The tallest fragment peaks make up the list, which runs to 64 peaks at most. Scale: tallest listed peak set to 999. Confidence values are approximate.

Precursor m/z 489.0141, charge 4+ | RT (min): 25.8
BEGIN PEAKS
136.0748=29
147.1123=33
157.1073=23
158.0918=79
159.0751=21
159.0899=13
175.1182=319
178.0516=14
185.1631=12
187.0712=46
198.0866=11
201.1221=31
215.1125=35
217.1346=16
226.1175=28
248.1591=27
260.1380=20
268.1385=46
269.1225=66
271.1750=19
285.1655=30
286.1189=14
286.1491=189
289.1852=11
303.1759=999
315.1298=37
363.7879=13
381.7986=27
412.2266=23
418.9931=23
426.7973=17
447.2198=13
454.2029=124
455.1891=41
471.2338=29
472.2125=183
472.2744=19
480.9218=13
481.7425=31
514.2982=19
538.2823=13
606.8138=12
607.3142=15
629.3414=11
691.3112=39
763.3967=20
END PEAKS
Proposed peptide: no peptide assigned

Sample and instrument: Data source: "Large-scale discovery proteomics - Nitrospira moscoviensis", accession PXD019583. organism=Nitrospira moscoviensis. Conditions of this sample: run type: fraction series; strain: M-1; genome: NZ_CP011801.1; material: cells; medium: NOB mineral salts medium with nitrite; setting: membrane bioreactor, steady state; extract: soluble protein fraction, high pH reversed-phase fractionated; fraction: high pH fraction 3. Protease: trypsin. Run on Q Exactive.